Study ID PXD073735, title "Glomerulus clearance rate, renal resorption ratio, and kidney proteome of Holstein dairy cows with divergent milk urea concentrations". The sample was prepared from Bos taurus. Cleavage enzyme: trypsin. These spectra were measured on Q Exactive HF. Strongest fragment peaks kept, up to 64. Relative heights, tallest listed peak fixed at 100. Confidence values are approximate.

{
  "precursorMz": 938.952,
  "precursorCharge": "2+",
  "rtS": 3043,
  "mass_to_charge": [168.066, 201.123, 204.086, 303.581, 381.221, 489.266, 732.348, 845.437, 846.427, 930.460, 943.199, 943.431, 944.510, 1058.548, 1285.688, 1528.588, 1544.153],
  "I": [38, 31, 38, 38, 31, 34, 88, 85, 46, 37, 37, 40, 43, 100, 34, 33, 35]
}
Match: EVTDM(+15.99)NLNVINEGGIDK, probability 0.90
Elemental formula: C77H129N21O31S
Matched intensity: 53%
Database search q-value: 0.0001
Protein: Protein Niban 2 (NIBAN2, A0AAA9RW37)
Residues: 508-524
Species: Bos taurus
Neutral mass: 1875.889 Da
Peaks accounted for: a2 = 201.123, y5 = 489.266, y7 = 732.348, y8 = 845.437, y9 = 944.510, y10 = 1058.548, y12 = 1285.688